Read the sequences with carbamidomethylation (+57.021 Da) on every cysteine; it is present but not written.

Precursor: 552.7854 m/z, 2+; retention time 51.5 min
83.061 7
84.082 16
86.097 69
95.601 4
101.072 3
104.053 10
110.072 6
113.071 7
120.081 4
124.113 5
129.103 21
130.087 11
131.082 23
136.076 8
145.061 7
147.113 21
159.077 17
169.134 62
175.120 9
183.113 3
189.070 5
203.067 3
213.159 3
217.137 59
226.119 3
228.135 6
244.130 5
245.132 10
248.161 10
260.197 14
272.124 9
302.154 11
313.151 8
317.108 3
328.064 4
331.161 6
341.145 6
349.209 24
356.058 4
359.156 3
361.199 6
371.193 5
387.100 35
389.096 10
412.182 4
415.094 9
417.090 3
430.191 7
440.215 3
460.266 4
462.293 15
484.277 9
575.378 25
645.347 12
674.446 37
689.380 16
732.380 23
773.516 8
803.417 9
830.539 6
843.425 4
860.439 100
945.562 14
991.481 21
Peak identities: y1 = 175.120; y2 = 361.199; y3 = 460.266; y5 = 645.347; y6 = 732.380; y7 = 803.417; y8 = 860.439; y9 = 991.481; b2 = 245.132; b3 = 302.154; a2 = 217.137; imm(L/I) = 86.097; imm(Q) = 101.072; imm(M) = 104.053
Ranking:
* IMGASGQVWR (confidence 99%)
Calculated monoisotopic mass: 1103.5546 Da | Bonds covered: 8 of 9 | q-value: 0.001 | Protein: BNR/Asp-box repeat domain protein (PBR_0538, D8DZS3) | Protein positions: 399-408 | Precursor neutral mass: 1103.556 Da | Residues whose order the peaks leave open: G6-Q7

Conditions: The sample was sourced from Segatella baroniae B14. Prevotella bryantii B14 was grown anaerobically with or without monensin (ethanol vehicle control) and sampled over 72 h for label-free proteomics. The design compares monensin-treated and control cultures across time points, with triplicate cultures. Experimental condition: strain: B14; material: cells; medium: M2-B. Proteolytic enzyme: trypsin. Recorded with HCD fragmentation (instrument: Q Exactive HF).